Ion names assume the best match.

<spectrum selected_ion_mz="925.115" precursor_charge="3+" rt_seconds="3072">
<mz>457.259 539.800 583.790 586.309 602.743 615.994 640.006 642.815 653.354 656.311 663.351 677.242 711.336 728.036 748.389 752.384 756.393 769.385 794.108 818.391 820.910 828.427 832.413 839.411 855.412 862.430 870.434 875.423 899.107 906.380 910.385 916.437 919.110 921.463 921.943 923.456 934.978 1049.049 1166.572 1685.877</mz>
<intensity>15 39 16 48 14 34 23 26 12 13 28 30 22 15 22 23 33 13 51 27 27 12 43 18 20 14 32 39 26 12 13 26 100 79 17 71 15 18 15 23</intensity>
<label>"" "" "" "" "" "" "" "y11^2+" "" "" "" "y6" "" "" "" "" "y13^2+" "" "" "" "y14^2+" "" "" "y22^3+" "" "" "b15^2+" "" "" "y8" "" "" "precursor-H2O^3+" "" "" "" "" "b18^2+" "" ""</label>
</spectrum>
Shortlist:
#1 [Acetyl]-SQAEFEKAAEEVKHLKTKPADDEM: 75%
#2 SQAEFEK[Acetyl]AAEEVKHLKTKPADDEM: 15%
Protein's organism: Camelus dromedarius | Neutral mass: 2772.323 Da

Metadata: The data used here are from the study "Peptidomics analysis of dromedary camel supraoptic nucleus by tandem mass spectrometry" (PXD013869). Source species: Camelus dromedarius. Conditions of this sample: run type: fraction series; material: supraoptic nucleus; setting: winter; extract: aqueous 2,5-dihydroxybenzoic acid extract, C18 HPLC fraction. No protease was added before measurement. Measured on impact HD.